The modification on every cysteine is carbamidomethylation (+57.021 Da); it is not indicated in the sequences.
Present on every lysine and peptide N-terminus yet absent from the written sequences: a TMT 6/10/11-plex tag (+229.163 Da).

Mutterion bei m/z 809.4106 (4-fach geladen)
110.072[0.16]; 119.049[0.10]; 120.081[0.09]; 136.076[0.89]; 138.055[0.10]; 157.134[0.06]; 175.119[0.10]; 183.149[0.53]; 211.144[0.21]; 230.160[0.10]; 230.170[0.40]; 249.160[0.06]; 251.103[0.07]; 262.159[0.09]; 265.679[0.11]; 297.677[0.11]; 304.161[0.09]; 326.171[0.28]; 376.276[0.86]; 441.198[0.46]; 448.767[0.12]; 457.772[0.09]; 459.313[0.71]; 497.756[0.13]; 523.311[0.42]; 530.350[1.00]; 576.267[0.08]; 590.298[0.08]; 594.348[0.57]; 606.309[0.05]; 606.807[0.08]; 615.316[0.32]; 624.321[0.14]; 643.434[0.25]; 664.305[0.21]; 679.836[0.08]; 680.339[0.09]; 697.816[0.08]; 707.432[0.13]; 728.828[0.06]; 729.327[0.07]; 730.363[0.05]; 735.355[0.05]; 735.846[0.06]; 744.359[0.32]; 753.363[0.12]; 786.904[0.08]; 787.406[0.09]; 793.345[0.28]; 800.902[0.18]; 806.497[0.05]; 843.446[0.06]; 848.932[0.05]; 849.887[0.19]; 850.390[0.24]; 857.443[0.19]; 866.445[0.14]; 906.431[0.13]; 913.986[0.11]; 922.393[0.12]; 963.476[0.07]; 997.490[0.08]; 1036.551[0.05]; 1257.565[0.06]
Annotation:
y1: 376.276
y2: 523.311
y2²⁺: 262.159
y3: 594.348
y3²⁺: 297.677
y4: 707.432
b6²⁺: 497.756
b9²⁺: 664.305
b10²⁺: 728.828
b11²⁺: 793.345
b12²⁺: 849.887
b13²⁺: 906.431
y2-CH4SO: 459.313
y2-CH4SO²⁺: 230.160
y3-CH4SO: 530.350
y3-CH4SO²⁺: 265.679
y4-CH4SO: 643.434
y5-CH4SO: 806.497
y7-CH4SO: 1036.551
b6-H3PO4²⁺: 448.767
b9-H3PO4²⁺: 615.316
b10-H3PO4²⁺: 679.836
b11-H3PO4²⁺: 744.359
b12-H3PO4²⁺: 800.902
b13-H3PO4²⁺: 857.443
b14-H3PO4²⁺: 913.986
internal LP-CO: 183.149
internal LP: 211.144
internal PID: 326.171
internal PIDD: 441.198
Y immonium: 136.076
intact tag: 230.170
b10-H3PO4²⁺ isotope: 680.339
b10²⁺ isotope: 729.327
b12²⁺ isotope: 850.390
Possible identities:
1. RRS[Phospho]LGDMSDEELLLPIDDYLAM[Oxidation]K | 75%
2. RRSLGDMS[Phospho]DEELLLPIDDYLAM[Oxidation]K | 10%
Positional isomers that this scan does not fully resolve.
Neutral mass: 3233.613 Da

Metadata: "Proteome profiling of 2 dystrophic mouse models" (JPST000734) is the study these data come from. Sample source (organism): Mus musculus. Conditions of this sample: strain: C57BL/6 background; material: tibialis anterior muscle; health: mixed: healthy and Duchenne muscular dystrophy models; time: 80 weeks of age; multiplexed genotypes: wild type, mdx, mdx52 (3 mice each); fraction: IEF fraction 17. Proteins were proteolysed with trypsin. Instrument and fragmentation method: Q Exactive, HCD.